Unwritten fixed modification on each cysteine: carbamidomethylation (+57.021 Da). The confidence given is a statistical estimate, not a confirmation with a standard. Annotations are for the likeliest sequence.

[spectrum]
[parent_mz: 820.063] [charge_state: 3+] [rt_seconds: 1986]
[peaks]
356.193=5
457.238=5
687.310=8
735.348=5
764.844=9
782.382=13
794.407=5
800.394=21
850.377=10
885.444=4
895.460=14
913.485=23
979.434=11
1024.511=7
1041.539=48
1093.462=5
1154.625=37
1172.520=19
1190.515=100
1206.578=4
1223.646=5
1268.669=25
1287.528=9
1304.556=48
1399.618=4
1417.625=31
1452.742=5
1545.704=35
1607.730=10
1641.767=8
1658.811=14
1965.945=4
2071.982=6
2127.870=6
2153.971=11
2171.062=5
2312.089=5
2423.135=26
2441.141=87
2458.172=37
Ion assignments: y6 = 735.348, y7 = 850.377, y8 = 979.434, y9 = 1093.462, y10 = 1190.515, y11 = 1304.556, y12 = 1417.625, y13 = 1545.704, y14 = 1658.811, y18 = 2071.982, y19 = 2171.062, b6 = 687.310, b7 = 800.394, b8 = 913.485, b9 = 1041.539, b10 = 1154.625, b11 = 1268.669, b17 = 1965.945, b20 = 2312.089, y10-H2O = 1172.520, y11-NH3 = 1287.528, y12-H2O = 1399.618, y13-NH3^2 = 764.844, y14-NH3 = 1641.767, b7-H2O = 782.382, b8-H2O = 895.460, b9-NH3 = 1024.511, precursor = 2458.172, QIN internal = 356.193
Likeliest peptide: WTVADNLIQINPNEDNQM[+15.9949]QAK (near certain, 99%)
PTMs: oxidation on M18; Matched intensity: 77%; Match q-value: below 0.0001; Neutral mass: 2457.167 Da; Order not fixed by the main ion series: W1-T2, A4-N6, N16-Q17, M18-A20

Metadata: The sample is from Phytophthora nicotianae. Experimental condition: material: zoospore flagella membrane fraction; time: zoospore stage; medium: V8 liquid medium, then 2% water agar for 7 days, zoospores released in water; extract: membrane-enriched (Mem-PER), SDS-PAGE gel band in-gel tryptic digest. Peptides were produced with trypsin as the protease. Acquisition was done on timsTOF Pro.